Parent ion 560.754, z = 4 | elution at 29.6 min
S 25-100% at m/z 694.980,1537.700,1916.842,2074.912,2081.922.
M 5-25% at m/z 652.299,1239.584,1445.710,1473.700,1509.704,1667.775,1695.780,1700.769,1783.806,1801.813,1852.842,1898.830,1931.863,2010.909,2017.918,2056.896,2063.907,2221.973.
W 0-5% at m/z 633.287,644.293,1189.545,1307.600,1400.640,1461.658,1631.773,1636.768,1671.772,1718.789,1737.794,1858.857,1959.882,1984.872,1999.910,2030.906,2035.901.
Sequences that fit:
  GTPTREEIRC(+57.02)M(+15.99)NPHYTDF	90%
Theoretical neutral mass: 2238.9786 Da; Explained intensity: 46%; Bond coverage: 6 of 17; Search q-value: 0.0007; Measured neutral mass: 2238.987 Da
Assignments: 2081.922 y16 | 2074.912 b17 | 2017.918 y16-CH4SO | 2063.907 y16-H2O | 2056.896 b17-H2O | 1667.775 a14 | 1695.780 b14 | 2010.909 b17-CH4SO | 1959.882 b16 | 1461.658 b12 | 1984.872 y15 | 1631.773 b14-CH4SO

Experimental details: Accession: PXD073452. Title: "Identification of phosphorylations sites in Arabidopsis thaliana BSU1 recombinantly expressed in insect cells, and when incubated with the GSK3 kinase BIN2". Sampled organism(s): Arabidopsis thaliana. The study maps in vitro phosphorylation sites of the Arabidopsis phosphatase BSU1 (Kelch domain, phosphatase domain and full-length protein) expressed in baculovirus-infected insect cells. The proteins were analysed alone (control) or after incubation with the GSK3 kinase BIN2 expressed in E. coli, with ATP and MgCl2. The protease used was chymotrypsin.